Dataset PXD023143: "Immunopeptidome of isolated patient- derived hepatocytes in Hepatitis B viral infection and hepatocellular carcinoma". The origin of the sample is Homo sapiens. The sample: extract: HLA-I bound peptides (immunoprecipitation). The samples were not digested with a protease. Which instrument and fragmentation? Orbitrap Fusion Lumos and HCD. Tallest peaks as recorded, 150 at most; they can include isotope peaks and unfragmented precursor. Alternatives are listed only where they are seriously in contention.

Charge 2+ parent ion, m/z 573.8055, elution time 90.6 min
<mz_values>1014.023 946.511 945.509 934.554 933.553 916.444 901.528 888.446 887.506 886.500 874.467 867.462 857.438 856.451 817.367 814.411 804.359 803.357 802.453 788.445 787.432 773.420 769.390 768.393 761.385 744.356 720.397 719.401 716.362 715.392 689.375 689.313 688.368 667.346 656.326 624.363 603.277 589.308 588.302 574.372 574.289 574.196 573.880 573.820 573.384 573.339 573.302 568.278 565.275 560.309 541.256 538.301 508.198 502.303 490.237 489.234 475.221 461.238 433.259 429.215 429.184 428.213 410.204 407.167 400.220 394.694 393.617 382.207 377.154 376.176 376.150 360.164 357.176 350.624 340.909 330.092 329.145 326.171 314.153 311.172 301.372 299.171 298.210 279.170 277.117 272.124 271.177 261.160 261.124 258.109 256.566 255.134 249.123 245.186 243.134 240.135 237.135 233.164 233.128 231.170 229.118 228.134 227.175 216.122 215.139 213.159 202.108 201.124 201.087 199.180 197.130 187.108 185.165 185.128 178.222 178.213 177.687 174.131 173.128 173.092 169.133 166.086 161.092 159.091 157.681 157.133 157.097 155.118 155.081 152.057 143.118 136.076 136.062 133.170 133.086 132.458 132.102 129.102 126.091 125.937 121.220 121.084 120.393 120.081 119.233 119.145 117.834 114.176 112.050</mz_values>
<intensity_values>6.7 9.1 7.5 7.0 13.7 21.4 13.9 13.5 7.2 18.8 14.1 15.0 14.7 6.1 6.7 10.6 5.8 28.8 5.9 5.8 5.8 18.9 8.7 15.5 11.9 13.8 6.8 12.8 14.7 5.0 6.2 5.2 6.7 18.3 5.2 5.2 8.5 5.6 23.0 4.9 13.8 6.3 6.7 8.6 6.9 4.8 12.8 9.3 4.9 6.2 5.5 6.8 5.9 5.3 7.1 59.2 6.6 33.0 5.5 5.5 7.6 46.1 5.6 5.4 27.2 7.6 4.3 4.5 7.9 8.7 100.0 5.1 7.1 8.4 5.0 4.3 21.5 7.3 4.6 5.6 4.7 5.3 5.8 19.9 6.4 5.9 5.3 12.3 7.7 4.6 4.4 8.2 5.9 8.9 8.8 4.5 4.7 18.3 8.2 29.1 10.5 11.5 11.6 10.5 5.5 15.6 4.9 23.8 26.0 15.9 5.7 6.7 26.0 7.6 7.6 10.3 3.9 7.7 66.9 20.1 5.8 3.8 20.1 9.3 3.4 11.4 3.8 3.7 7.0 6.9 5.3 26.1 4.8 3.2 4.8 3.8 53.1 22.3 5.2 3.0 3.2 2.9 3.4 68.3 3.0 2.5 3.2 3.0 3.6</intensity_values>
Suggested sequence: AEAGVPYDIVL, 99%
Mods: none; Elemental formula: C53H83N11O17; Calculated mass: 1145.5968 Da; Explained intensity: 35%; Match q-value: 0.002; From protein: NAD(P) transhydrogenase, mitochondrial (NNT, Q13423); Location: 978-988; Taxon: Homo sapiens; Order not fixed by the main ion series: A1-E2, P6-D8
What each peak is: 132.10 (y1), 231.17 (y2), 719.40 (y6), 201.09 (b2), 272.12 (b3), 329.15 (b4), 428.21 (b5), 803.36 (b8), 916.44 (b9), 213.16 (y2-18), 410.20 (b5-18), 173.09 (a2), 400.22 (a5), 888.45 (a9), 228.13 (int AGV), 258.11 (int EAG), 357.18 (int EAGV), 376.15 (int PYD), 475.22 (int VPYD), 489.23 (int PYDI), 588.30 (int PYDIV), 136.08 (imm(Y)), 377.15 (int PYD isotope), 429.22 (b5 isotope), 490.24 (int PYDI isotope), 589.31 (int PYDIV isotope), 720.40 (y6 isotope), 804.36 (b8 isotope)